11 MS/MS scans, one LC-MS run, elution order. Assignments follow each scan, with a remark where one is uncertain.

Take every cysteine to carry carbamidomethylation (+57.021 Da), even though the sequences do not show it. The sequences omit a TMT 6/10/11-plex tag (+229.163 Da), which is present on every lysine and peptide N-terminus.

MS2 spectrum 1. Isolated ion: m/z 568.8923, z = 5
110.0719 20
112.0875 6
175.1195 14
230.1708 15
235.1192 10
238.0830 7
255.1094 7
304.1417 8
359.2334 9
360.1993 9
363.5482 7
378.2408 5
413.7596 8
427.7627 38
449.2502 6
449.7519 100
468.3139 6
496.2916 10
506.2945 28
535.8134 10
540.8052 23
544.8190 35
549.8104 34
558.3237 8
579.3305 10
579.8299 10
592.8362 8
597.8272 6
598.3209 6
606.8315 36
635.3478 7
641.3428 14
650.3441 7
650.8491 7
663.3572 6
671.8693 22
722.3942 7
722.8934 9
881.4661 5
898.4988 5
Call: VRPNSDLSNSTGQS[Phospho]PHHKGQR
Confidence: secure, 98%
Competing matches: nothing close
Chemical formula: C109[13C]8H193N38[15N]2O40P
Theoretical neutral mass: 2839.4244 Da
Protein: MAP/microtubule affinity-regulating kinase 3 (Mark3, Q03141)
Residues: 387-407
Ions assigned: 110.0719 [imm H] | 112.0875 [imm R-NH3] | 175.1195 [y_1] | 230.1708 [intact tag] | 235.1192 [PH internal] | 359.2334 [y_4(2+)] | 360.1993 [y_3] | 363.5482 [y_7(3+)] | 427.7627 [y_5(2+)] | 449.7519 [b_6(2+)] | 468.3139 [b_2-NH3] | 496.2916 [y_6(2+)] | 506.2945 [b_7(2+)] | 540.8052 [b_8-H2O(2+)] | 544.8190 [y_7(2+)] | 549.8104 [b_8(2+)] | 579.3305 [y_8-H3PO4(2+)] | 579.8299 [y_8-H3PO4(2+) M+1] | 597.8272 [b_9-H2O(2+)] | 598.3209 [b_9-NH3(2+)] | 606.8315 [b_9(2+)] | 641.3428 [b_10-H2O(2+)] | 650.3441 [b_10(2+)] | 650.8491 [b_10(2+) M+1] | 671.8693 [y_10-H3PO4(2+)] | 722.3942 [y_11-H3PO4(2+)] | 722.8934 [y_11-H3PO4(2+) M+1] | 881.4661 [b_6-NH3] | 898.4988 [b_6]

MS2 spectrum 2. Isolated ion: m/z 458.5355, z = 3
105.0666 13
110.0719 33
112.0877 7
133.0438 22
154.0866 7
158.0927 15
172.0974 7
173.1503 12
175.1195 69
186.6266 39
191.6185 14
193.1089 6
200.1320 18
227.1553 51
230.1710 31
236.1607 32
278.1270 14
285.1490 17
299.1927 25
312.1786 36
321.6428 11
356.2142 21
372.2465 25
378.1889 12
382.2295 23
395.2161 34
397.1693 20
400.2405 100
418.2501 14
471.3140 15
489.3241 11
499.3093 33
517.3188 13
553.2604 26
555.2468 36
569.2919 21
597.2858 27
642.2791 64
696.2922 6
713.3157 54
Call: STVAS[Phospho]CM[Oxidation]HR
Confidence: favoured, 70%
Competing matches: S[Phospho]TVASCM[Oxidation]HR (outside chance, 30%)
The site of the modification is ambiguous.
Protein: Calcium/calmodulin-dependent protein kinase type II subunit alpha (Camk2a, P11798)
Residues: 275-283
Ions assigned (first sequence): 110.0719 [imm H] | 112.0877 [imm R-NH3] | 133.0438 [imm C(cam)] | 158.0927 [y_1-NH3] | 175.1195 [y_1] | 230.1710 [intact tag] | 312.1786 [y_2] | 395.2161 [y_3-CH4SO] | 400.2405 [b_2-H2O] | 418.2501 [b_2] | 489.3241 [a_3] | 499.3093 [b_3-H2O] | 517.3188 [b_3] | 555.2468 [y_4-CH4SO]

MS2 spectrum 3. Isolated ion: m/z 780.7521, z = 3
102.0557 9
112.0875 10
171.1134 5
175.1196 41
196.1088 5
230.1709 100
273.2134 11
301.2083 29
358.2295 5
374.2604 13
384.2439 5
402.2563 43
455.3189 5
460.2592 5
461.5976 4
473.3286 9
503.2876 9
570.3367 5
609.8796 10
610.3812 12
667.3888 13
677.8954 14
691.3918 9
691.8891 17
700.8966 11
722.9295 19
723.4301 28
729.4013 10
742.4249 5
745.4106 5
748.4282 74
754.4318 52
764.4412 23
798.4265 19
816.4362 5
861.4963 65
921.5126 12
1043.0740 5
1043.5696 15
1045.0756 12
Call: ATPTES[Phospho]PEKPPPPAVQR
Confidence: secure, 98%
Competing matches: nothing close
Chemical formula: C95[13C]8H169N24[15N]2O33P
Theoretical neutral mass: 2339.2292 Da
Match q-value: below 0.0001
Protein: Uncharacterized protein C1orf198 homolog (Q8C3W1)
Residues: 273-289
Ions assigned: 102.0557 [imm E] | 112.0875 [imm R-NH3] | 171.1134 [AV internal] | 175.1196 [y_1] | 230.1709 [intact tag] | 273.2134 [a_1] | 301.2083 [b_1] | 374.2604 [a_2] | 384.2439 [b_2-H2O] | 402.2563 [b_2] | 455.3189 [KP internal] | 460.2592 [PPPPA internal] | 570.3367 [y_5] | 609.8796 [y_9(2+)] | 610.3812 [y_9(2+) M+1] | 667.3888 [y_6] | 691.3918 [b_9-H3PO4(2+)] | 722.9295 [y_11(2+)] | 723.4301 [y_11(2+) M+1] | 729.4013 [b_5] | 764.4412 [y_7] | 798.4265 [b_6-H3PO4] | 861.4963 [y_8]

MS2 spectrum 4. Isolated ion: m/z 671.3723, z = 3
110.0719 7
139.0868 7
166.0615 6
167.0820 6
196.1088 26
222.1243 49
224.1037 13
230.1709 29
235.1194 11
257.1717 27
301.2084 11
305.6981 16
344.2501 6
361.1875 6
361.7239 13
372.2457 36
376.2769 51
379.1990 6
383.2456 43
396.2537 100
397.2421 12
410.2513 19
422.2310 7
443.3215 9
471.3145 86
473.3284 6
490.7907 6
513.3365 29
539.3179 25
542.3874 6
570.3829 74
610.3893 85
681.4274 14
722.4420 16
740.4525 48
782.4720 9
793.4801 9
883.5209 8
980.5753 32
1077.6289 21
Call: AAVVTS[Phospho]PPPTTAPHK
Confidence: probable, 85%
Competing matches: AAVVT[Phospho]SPPPTTAPHK (outside chance, 15%)
The site of the modification is ambiguous.
Chemical formula: C82[13C]8H149N20[15N]2O27P
Theoretical neutral mass: 2011.0909 Da
Protein: Alpha-adducin (Add1, Q9QYC0)
Residues: 7-21
Ions assigned (first sequence): 110.0719 [imm H] | 230.1709 [intact tag] | 235.1194 [PH internal] | 257.1717 [y_2(2+)] | 301.2084 [b_1] | 305.6981 [y_3(2+)] | 344.2501 [a_2] | 372.2457 [b_2] | 376.2769 [y_1] | 443.3215 [a_3] | 471.3145 [b_3] | 490.7907 [y_7(2+)] | 513.3365 [y_2] | 539.3179 [y_8(2+)] | 542.3874 [a_4] | 570.3829 [b_4] | 610.3893 [y_3] | 681.4274 [y_4] | 740.4525 [b_6-H3PO4] | 782.4720 [y_5] | 883.5209 [y_6] | 980.5753 [y_7] | 1077.6289 [y_8]

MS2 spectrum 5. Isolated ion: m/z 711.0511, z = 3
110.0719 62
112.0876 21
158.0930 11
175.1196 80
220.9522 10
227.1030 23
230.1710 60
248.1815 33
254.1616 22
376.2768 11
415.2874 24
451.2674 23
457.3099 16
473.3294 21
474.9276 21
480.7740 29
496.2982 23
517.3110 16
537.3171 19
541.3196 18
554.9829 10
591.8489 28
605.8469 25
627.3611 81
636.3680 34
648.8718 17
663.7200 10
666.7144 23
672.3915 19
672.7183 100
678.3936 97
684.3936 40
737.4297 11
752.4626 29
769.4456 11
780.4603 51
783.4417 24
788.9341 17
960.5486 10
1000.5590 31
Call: ARPPEPRPPS[Phospho]TPAPPVR
Confidence: probable, 90%
Competing matches: nothing close
Chemical formula: C89[13C]4H153N27[15N]O27P
Theoretical neutral mass: 2130.1302 Da
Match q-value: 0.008
Protein: Protein Shroom2 (Shroom2, A2ALU4)
Residues: 1144-1160
Ions assigned: 112.0876 [imm R-NH3] | 158.0930 [y_1-NH3] | 175.1196 [y_1] | 227.1030 [PE internal] | 230.1710 [intact tag] | 254.1616 [RP internal] | 451.2674 [y_4-NH3] | 457.3099 [b_2] | 517.3110 [b_7(2+)] | 605.8469 [b_9-NH3(2+)] | 627.3611 [y_12-H3PO4(2+)] | 648.8718 [b_10-H3PO4(2+)] | 678.3936 [precursor-H3PO4(3+)] | 737.4297 [y_7] | 752.4626 [a_5] | 780.4603 [b_5] | 783.4417 [b_13-H3PO4(2+)] | 788.9341 [y_15-H3PO4(2+)] | 1000.5590 [y_10-H3PO4]

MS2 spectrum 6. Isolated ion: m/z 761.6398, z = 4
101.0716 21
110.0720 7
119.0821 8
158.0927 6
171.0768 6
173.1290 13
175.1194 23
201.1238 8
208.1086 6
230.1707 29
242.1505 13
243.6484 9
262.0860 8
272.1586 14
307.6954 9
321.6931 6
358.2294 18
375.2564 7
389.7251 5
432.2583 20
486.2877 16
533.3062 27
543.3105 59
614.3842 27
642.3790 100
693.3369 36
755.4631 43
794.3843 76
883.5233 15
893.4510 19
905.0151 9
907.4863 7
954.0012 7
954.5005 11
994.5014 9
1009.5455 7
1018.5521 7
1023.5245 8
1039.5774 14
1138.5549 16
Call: QQGVLQSS[Phospho]PKNAEGSTVTCTGSIR
Confidence: probable, 85%
Competing matches: QQGVLQS[Phospho]SPKNAEGSTVTCTGSIR (outside chance, 15%)
The site of the modification is ambiguous.
Chemical formula: C117[13C]8H214N35[15N]2O46PS
Theoretical neutral mass: 3042.5211 Da
Protein: Phospholipid phosphatase-related protein type 4 (Plppr4, Q7TME0)
Residues: 587-610
Ions assigned (first sequence): 101.0716 [imm Q] | 158.0927 [y_1-NH3] | 173.1290 [TV-CO internal] | 175.1194 [y_1] | 201.1238 [TV internal] | 230.1707 [intact tag] | 242.1505 [LQ internal] | 262.0860 [TC internal] | 358.2294 [b_1] | 432.2583 [y_4] | 486.2877 [b_2] | 533.3062 [y_5] | 543.3105 [b_3] | 614.3842 [a_4] | 642.3790 [b_4] | 693.3369 [y_6] | 755.4631 [b_5] | 794.3843 [y_7] | 883.5233 [b_6] | 893.4510 [y_8] | 954.0012 [y_16(2+)] | 954.5005 [y_16(2+) M+1] | 994.5014 [y_9] | 1039.5774 [b_8-H3PO4] | 1138.5549 [y_11]

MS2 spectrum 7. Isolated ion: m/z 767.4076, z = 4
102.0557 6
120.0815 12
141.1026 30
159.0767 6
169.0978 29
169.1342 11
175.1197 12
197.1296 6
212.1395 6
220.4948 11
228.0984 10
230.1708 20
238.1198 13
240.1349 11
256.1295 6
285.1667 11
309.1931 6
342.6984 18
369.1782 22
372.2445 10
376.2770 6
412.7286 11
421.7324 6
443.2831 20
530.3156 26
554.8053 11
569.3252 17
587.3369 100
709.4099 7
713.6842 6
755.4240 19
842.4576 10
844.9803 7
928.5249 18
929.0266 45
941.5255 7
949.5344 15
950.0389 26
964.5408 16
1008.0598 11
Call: AAASGPASASAPAAEILLT[Phospho]PAREERPPR
Confidence: favoured, 75%
Competing matches: AAASGPASAS[Phospho]APAAEILLTPAREERPPR (outside chance, 15%)
The site of the modification is ambiguous.
Protein: Integral membrane protein 2C (Itm2c, Q91VK4)
Residues: 21-48
Ions assigned (first sequence): 102.0557 [imm E] | 175.1197 [y_1] | 230.1708 [intact tag] | 238.1198 [PAS-H2O internal] | 240.1349 [APA internal] | 256.1295 [PAS internal] | 369.1782 [PAAE internal] | 372.2445 [b_2] | 443.2831 [b_3] | 530.3156 [b_4] | 569.3252 [b_5-H2O] | 587.3369 [b_5] | 755.4240 [b_7] | 842.4576 [b_8] | 949.5344 [y_17-H3PO4(2+)] | 950.0389 [y_17-H3PO4(2+) M+1]

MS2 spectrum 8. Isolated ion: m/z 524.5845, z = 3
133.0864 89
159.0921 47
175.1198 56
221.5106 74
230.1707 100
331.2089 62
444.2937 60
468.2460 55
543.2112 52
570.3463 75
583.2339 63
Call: S[Phospho]ADWTEELGVR
Confidence: favoured, 80%
Competing matches: SADWT[Phospho]EELGVR (outside chance, 10%)
The site of the modification is ambiguous.
Protein: Formin-2 (Fmn2, Q9JL04)
Residues: 459-469
Ions assigned (first sequence): 159.0921 [imm W] | 175.1198 [y_1] | 230.1707 [intact tag] | 331.2089 [y_3] | 444.2937 [y_4] | 583.2339 [b_3]

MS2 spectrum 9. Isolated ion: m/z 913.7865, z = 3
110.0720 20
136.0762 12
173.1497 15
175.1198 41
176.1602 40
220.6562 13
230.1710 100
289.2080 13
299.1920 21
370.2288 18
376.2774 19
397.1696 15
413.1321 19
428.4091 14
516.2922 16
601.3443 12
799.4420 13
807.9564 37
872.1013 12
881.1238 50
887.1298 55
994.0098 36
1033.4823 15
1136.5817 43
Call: S[Phospho]APTSPCDQELKELENNIR
Confidence: probable, 85%
Competing matches: nothing close
Chemical formula: C106[13C]8H190N29[15N]2O42PS
Theoretical neutral mass: 2738.3352 Da
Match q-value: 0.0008
Protein: Protein kinase C epsilon type (Prkce, P16054)
Residues: 346-364
Ions assigned: 175.1198 [y_1] | 230.1710 [intact tag] | 370.2288 [b_2-H3PO4] | 397.1696 [b_1] | 516.2922 [y_4] | 799.4420 [y_11-NH3(2+)] | 807.9564 [y_11(2+)] | 881.1238 [precursor-H3PO4(3+)] | 994.0098 [y_14(2+)] | 1136.5817 [y_17(2+)]

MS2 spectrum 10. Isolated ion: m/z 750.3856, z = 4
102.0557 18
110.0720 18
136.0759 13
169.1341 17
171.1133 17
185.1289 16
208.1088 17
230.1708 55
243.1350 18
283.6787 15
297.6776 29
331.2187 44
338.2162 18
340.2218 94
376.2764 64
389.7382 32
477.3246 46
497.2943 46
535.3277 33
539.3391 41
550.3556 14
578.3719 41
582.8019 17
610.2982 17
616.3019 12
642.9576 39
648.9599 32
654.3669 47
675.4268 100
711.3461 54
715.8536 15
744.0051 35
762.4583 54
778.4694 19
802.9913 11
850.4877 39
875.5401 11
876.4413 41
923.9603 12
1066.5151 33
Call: TPS[Phospho]PLALEDTVELSS[Phospho]PPLSPTTK
Confidence: uncertain, 55%
Competing matches: TPS[Phospho]PLALEDT[Phospho]VELSSPPLSPTTK (outside chance, 20%); TPS[Phospho]PLALEDTVELS[Phospho]SPPLSPTTK (outside chance, 15%)
The site of the modification is ambiguous.
Protein: Lymphocyte-specific protein 1 (Lsp1, P19973)
Residues: 166-188
Ions assigned (first sequence): 102.0557 [imm E] | 185.1289 [LA internal] | 230.1708 [intact tag] | 243.1350 [LE internal] | 331.2187 [b_1] | 338.2162 [y_4(2+)] | 376.2764 [y_1] | 477.3246 [y_2] | 497.2943 [b_3-H3PO4] | 535.3277 [y_8(2+)] | 578.3719 [y_3] | 675.4268 [y_4] | 762.4583 [y_5] | 778.4694 [b_6-H3PO4] | 875.5401 [y_6] | 876.4413 [b_6]

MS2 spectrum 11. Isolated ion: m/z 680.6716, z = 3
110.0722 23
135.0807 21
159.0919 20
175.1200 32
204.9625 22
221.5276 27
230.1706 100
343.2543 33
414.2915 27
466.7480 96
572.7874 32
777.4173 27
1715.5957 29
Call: LALSDS[Phospho]PDGRPGGFWR
Confidence: favoured, 70%
Competing matches: LALS[Phospho]DSPDGRPGGFWR (outside chance, 20%)
The site of the modification is ambiguous.
Protein: Voltage-gated potassium channel KCNC1 (Kcnc1, P15388)
Residues: 155-170
Ions assigned (first sequence): 159.0919 [imm W] | 175.1200 [y_1] | 230.1706 [intact tag] | 343.2543 [b_1] | 414.2915 [b_2] | 466.7480 [y_8(2+)] | 572.7874 [y_10(2+)]

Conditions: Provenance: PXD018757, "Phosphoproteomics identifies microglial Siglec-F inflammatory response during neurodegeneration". Biological source: Mus musculus. Experimental condition: method: TMT labelled, phosphopeptide enrichment, LC-MS/MS. Cleaved with trypsin. Fragmentation by HCD.